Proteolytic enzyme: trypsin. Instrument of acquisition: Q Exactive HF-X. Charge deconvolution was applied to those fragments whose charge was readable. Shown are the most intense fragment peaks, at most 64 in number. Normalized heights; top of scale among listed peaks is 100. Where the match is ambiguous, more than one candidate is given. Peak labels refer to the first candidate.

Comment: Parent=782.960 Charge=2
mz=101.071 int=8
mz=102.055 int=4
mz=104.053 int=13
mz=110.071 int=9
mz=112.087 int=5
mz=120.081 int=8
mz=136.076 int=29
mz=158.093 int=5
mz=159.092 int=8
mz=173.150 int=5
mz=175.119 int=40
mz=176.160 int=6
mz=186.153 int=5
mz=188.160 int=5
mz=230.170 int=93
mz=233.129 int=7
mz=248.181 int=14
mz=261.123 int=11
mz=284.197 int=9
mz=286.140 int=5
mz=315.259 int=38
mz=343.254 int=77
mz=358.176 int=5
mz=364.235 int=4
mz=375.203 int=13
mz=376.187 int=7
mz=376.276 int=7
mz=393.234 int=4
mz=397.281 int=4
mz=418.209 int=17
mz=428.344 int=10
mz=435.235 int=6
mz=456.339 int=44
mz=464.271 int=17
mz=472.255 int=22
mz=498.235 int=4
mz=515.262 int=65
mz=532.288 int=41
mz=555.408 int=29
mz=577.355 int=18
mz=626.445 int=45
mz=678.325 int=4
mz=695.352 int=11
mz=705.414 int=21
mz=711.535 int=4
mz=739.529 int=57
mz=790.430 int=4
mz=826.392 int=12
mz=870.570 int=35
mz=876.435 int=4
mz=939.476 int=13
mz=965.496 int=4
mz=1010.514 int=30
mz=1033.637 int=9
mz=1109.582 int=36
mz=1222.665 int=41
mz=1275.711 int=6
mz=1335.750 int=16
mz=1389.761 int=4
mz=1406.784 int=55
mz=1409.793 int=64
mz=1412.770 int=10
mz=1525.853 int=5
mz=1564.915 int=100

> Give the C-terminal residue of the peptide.
It is arginine (R).

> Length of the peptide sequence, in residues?
11 amino acid residues.

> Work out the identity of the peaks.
{"1564.915": "precursor", "230.170": "cleaved tag", "343.254": "b1", "515.262": "y4-NH3", "739.529": "b5", "626.445": "b4", "456.339": "b2", "1222.665": "y10", "532.288": "y4", "175.119": "y1", "315.259": "a1", "1109.582": "y9", "870.570": "b6", "1010.514": "y8", "555.408": "b3", "136.076": "Imm-Y", "418.209": "y3-NH3", "104.053": "Imm-M", "939.476": "y7", "826.392": "y6", "695.352": "y5", "261.123": "int. YP", "428.344": "a2", "1033.637": "b7", "284.197": "int. IVA", "233.129": "int. YP-CO", "435.235": "y3", "358.176": "int. YPP", "158.093": "y1-NH3", "112.087": "Imm-R-NH3", "678.325": "y5-NH3", "397.281": "int. IVAL", "711.535": "a5"}

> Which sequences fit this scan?
[+229.1629]-LIVALMYPPYR (99%)

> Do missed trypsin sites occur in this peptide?
None were missed.

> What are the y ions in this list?
y1, y3, y4, y5, y6, y7, y8, y9 and y10.